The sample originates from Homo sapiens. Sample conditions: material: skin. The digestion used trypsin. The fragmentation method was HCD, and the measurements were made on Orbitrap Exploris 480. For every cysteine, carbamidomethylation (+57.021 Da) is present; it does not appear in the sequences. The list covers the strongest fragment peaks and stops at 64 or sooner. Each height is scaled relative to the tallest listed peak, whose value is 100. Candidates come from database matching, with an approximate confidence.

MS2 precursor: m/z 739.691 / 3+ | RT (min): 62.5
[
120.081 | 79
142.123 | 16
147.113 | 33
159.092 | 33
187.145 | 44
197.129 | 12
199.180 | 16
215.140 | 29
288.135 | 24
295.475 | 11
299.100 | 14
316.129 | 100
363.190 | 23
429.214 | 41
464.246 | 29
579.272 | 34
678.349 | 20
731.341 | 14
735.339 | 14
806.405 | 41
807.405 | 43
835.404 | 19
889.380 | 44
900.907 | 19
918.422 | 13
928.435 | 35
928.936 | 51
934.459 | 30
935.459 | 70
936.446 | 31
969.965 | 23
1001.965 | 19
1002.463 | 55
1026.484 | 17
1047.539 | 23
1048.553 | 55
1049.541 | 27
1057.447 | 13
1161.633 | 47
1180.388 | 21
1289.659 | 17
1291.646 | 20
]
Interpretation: LTFGESLMTHAM[+15.9949]TFTAVSEK
Confidence in the match: favoured
Other contenders: LTFGESLM[+15.9949]THAMTFTAVSEK [outside chance]
Positional isomers that this scan does not fully resolve.
Protein match: Bleomycin hydrolase (BLMH, Q13867); Species: Homo sapiens; Measured neutral mass: 2216.051 Da
What each peak is, assuming the first: y1 (147.113) | y3 (363.190) | y13²⁺ (735.339) | y15²⁺ (835.404) | y17²⁺ (928.435) | y18²⁺ (1001.965) | b2 (215.140) | y18-CH4SO²⁺ (969.965) | b2-H2O (197.129) | a2 (187.145) | immonium F (120.081) | y17²⁺ M+1 (928.936)
Apparently also in the isolation window: WELLQQVDTSTR/2 at m/z 738.38, with b2 (316.129) | b3 (429.214) | y4 (464.246) | y5 (579.272) | y6 (678.349) | y7 (806.405) | y8 (934.459)